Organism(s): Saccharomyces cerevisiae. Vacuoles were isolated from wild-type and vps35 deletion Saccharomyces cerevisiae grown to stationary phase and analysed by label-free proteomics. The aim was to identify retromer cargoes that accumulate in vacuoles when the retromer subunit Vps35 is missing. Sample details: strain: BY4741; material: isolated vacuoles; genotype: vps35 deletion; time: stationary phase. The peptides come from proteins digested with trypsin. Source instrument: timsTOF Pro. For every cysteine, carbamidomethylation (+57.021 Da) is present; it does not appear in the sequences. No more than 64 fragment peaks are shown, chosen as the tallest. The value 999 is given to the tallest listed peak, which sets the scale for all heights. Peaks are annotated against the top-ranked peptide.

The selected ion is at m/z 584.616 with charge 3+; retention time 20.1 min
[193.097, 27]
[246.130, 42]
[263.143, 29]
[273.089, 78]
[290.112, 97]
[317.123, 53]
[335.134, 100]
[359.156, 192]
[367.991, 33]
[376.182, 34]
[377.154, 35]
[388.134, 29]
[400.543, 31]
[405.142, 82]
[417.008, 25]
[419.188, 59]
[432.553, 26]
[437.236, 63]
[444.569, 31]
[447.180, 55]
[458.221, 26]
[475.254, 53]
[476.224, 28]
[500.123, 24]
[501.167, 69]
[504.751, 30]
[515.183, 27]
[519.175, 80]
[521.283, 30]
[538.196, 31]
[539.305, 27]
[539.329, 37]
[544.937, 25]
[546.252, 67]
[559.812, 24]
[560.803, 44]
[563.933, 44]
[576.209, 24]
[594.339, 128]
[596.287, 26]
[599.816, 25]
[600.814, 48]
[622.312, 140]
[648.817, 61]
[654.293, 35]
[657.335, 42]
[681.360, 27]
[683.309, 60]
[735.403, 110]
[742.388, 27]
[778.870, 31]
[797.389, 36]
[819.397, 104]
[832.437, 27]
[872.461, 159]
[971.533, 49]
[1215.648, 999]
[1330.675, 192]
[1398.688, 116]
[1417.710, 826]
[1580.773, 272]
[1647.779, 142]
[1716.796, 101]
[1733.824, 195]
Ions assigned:
* 317.123 = b3-H2O
* 335.134 = b3
* 359.156 = y3-NH3
* 376.182 = y3
* 405.142 = b4-NH3
* 458.221 = y4-NH3
* 475.254 = y4
* 594.339 = int. PFVHI
* 599.816 = y10-NH3^2+
* 622.312 = y5
* 657.335 = y11-NH3^2+
* 735.403 = y6
* 819.397 = y14^2+
* 872.461 = y7
* 971.533 = y8
* 1215.648 = y10
* 1330.675 = y11
* 1417.710 = y12
* 1580.773 = y13
Shortlist:
- NGYSDPFVHIFVNDK (confidence 0.99)
Elemental formula: C81H114N20O24
Intensity explained: 62%
Backbone bonds with an ion: 11 of 14
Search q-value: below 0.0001
Species: Saccharomyces cerevisiae
Residues the ladder does not order: P6-F7, N13-K15